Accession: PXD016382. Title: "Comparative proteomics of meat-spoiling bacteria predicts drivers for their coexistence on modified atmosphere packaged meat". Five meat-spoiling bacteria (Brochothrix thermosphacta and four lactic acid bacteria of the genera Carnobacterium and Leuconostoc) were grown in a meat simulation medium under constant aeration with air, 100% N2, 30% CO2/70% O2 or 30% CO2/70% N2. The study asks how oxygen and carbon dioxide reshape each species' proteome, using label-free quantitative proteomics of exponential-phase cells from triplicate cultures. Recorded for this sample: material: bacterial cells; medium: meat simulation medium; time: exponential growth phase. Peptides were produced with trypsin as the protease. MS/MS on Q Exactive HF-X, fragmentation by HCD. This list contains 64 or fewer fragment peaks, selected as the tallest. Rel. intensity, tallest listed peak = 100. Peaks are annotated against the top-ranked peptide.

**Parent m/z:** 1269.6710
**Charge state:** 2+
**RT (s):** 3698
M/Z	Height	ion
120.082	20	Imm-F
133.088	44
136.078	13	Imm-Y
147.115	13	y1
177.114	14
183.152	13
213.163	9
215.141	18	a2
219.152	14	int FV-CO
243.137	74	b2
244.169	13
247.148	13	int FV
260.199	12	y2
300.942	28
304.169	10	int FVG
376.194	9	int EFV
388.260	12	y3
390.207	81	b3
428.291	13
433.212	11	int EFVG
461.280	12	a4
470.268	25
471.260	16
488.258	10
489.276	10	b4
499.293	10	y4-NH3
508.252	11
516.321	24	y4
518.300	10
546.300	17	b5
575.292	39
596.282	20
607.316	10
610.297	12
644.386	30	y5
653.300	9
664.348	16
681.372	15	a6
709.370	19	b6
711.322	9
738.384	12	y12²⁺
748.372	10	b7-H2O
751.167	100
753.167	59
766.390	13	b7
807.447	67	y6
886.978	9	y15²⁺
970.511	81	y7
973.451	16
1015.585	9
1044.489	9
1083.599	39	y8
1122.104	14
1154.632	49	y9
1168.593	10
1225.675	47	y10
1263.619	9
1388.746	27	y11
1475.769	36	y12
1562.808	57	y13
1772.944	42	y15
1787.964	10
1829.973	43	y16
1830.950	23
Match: IEFVGYGPISSYAALYYQQQIK, probability 0.99
Formula: C121H176N26O34; Precursor mass error: +17.0 ppm; Matched intensity: 62%; Bond coverage: 19 of 21; Observed mass: 2537.327 Da; Order taken from the database: I1-E2, P8-I9